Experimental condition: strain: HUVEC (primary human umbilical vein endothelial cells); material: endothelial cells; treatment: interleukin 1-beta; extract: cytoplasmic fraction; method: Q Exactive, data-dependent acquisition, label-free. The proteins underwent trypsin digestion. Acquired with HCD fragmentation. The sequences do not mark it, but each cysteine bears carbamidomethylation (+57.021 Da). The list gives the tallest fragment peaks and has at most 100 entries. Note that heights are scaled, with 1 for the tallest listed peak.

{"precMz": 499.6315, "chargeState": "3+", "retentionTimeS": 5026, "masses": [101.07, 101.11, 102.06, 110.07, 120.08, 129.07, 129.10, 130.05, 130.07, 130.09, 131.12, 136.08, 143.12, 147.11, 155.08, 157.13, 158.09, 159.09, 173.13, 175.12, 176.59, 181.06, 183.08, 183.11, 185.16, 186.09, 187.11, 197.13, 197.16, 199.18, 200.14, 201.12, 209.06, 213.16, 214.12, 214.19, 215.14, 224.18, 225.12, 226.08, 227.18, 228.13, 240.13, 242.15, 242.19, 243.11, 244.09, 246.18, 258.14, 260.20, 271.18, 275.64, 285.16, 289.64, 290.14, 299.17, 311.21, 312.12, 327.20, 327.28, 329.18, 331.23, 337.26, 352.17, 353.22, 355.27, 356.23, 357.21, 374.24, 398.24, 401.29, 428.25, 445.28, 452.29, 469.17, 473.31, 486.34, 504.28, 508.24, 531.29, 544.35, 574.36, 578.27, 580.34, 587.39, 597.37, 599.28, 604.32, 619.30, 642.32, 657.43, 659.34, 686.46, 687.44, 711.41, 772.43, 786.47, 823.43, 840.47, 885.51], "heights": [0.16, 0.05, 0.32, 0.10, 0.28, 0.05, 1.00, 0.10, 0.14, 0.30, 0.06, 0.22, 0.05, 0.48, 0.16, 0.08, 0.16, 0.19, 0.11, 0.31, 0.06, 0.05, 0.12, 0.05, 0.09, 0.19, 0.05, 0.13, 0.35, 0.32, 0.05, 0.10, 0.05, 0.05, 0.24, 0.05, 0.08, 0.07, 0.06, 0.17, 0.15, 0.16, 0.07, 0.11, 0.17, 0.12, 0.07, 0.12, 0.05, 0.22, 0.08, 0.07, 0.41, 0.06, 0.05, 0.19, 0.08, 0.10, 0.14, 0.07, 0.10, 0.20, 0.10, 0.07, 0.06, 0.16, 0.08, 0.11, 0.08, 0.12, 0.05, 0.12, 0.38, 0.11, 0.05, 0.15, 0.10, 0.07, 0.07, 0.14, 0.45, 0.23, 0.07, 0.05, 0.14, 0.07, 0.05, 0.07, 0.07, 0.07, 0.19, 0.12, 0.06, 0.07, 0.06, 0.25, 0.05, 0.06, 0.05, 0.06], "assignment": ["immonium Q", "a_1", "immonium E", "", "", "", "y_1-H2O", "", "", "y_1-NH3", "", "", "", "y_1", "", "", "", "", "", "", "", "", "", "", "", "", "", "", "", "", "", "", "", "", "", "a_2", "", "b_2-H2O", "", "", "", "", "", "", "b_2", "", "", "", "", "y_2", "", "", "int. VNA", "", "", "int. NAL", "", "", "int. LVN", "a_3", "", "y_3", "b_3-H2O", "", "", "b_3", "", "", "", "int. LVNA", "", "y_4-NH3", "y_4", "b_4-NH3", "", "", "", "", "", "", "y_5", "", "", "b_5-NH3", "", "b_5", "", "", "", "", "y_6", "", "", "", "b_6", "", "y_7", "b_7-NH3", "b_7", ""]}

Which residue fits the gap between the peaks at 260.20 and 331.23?
A gap of 71.03 fits alanine (A), residue mass 71.04.

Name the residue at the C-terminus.
Lysine (K).

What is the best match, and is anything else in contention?
KILNQNELVNALK
Match probability: 99%

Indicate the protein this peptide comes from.
EGF domain-specific O-linked N-acetylglucosamine transferase (EOGT, Q5NDL2), residues 378 to 390.

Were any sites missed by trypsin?
1: after K1.